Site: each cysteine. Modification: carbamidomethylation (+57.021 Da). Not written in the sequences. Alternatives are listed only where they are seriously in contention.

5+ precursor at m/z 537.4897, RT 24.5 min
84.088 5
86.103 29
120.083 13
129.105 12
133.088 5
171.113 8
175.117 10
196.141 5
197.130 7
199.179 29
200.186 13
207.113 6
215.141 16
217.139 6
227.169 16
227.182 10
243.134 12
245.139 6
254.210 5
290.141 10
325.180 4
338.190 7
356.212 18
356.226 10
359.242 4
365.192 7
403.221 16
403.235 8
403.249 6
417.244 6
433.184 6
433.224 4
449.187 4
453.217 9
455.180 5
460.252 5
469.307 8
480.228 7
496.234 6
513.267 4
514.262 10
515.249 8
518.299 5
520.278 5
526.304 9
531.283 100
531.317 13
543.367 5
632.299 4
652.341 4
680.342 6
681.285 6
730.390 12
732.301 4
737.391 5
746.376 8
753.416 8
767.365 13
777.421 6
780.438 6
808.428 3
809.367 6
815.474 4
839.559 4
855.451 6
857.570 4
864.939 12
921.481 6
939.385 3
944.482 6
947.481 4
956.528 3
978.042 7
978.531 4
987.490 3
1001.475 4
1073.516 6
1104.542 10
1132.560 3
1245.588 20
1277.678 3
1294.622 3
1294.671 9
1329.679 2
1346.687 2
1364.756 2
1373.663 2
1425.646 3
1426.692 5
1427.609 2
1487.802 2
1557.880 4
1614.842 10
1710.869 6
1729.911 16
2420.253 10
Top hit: LLELLKPFSFSDLSHLNPTQLDR - 0.90
Mods: none; Theoretical neutral mass: 2682.4381 Da; Precursor mass error: -9.7 ppm; Intensity explained: 32%; Source protein: Glutamate--tRNA ligase (gltX, A0AB36S374); Precursor neutral mass: 2682.412 Da; Residues whose order the peaks leave open: L1-E3, L5-K6, P7-H15, L16-N17, P18-T19
Peak annotations: 120.083 is Imm-F; 175.117 is y1; 199.179 is a2; 290.141 is y2; 356.212 is b3; 365.192 is y6++; 403.235 is y3; 460.252 is int. KPFS; 469.307 is b4; 513.267 is y4-H2O; 514.262 is y4-NH3; 531.283 is y4; 681.285 is int. PFSFSD; 855.451 is b15-H2O++; 956.528 is y8; 978.042 is b17++; 987.490 is y17++; 1710.869 is b15-NH3

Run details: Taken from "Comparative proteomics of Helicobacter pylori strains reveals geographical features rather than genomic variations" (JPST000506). Experimental condition: organism: Helicobacter pylori. For digestion, trypsin was used.